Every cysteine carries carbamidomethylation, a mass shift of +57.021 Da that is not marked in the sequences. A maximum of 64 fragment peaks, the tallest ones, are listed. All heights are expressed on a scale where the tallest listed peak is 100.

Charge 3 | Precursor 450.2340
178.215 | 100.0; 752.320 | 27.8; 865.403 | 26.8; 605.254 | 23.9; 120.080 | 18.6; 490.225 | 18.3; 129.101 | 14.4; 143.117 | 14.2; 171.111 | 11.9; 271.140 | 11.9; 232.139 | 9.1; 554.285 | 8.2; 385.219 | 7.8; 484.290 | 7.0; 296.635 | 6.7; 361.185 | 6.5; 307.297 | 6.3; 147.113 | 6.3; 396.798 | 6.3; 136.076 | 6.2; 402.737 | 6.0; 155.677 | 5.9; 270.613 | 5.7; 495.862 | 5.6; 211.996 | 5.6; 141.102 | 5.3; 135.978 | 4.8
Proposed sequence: VAAK(gg)LFDEEGR [near certain]
Modifications: a diglycine remnant of ubiquitin on K4
Molecular formula: C58H93N17O20
Precursor error: +1.4 ppm
Explained intensity: 48%
Bond coverage: 8 of 10
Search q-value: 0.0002
Species: Homo sapiens
Fragment matches:
| m/z | ion |
|---|---|
| 120.08 | immonium F |
| 143.12 | a2 |
| 171.11 | b2 |
| 232.14 | y2 |
| 361.19 | y3 |
| 385.22 | int AAK(gg) |
| 484.29 | b4 |
| 490.23 | y4 |
| 554.29 | y8^2+ |
| 605.25 | y5 |
| 752.32 | y6 |
| 865.40 | y7 |

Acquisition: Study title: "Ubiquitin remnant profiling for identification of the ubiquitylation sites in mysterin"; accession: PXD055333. Sample from Homo sapiens. Sample conditions: strain: HEK293T; material: cells; genotype: mysterin ATPase mutant (K2426A/K2775A) overexpression; extract: K-ε-GG ubiquitin remnant peptide enrichment. The protein sample was treated with trypsin for digestion. Acquisition details: instrument Orbitrap Fusion Lumos, fragmentation HCD.